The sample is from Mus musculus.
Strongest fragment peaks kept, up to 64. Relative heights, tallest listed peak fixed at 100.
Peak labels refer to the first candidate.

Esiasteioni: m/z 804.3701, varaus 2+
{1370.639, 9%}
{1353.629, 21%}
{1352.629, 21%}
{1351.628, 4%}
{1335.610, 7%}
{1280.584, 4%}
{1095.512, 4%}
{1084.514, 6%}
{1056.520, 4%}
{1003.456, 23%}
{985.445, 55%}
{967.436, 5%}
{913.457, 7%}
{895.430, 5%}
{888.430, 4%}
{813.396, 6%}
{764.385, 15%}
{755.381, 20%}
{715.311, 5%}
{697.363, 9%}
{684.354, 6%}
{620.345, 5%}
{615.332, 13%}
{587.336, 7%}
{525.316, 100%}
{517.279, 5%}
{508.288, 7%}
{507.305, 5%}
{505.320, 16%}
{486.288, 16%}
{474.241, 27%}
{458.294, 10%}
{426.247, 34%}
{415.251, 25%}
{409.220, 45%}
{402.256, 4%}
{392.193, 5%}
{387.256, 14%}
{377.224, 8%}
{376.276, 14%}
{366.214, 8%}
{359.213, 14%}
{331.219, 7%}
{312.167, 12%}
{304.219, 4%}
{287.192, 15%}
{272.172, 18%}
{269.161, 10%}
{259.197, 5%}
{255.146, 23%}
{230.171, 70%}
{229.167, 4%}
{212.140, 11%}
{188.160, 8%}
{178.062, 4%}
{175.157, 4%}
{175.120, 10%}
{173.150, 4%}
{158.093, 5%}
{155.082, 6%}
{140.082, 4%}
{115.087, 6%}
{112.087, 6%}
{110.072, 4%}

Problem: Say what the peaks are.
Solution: 175.120 -> y1+ +R; 272.172 -> y2+ +P; 426.247 -> y4+ +PG; 525.316 -> y5+ +V; 697.363 -> y7+ +GD; 287.192 -> b1+ +(tmt)-G; 415.251 -> b2+ +Q; 486.288 -> b3+ +A; 615.332 -> b4+ +E; 158.093 -> y1-NH3+; 255.146 -> y2-NH3+; 312.167 -> y3-NH3+; 409.220 -> y4-NH3+; 508.288 -> y5-NH3+; 895.430 -> y9-H3PO4+; 1095.512 -> y11-H3PO4+; 684.354 -> b5-H3PO4+; 813.396 -> b6-H3PO4+; 985.445 -> b8-H3PO4+; 1084.514 -> b9-H3PO4+; 259.197 -> a1+; 387.256 -> a2+; 458.294 -> a3+; 587.336 -> a4+; 755.381 -> prec-H3PO4++; 155.082 -> int(PG); 112.087 -> imm. R-NH3; 230.171 -> tag ion

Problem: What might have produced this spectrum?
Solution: (tmt)-GQAES(ph)EGDVPGPR
Chance of being right: 99%
Other possibilities: n/a

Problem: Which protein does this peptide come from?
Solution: Cell growth regulator with EF hand domain protein 1 (Cgref1, Q8R1U2), residues 224 to 236.

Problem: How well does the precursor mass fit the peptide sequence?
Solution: Calculated m/z: 804.3668; error: +4.1 ppm.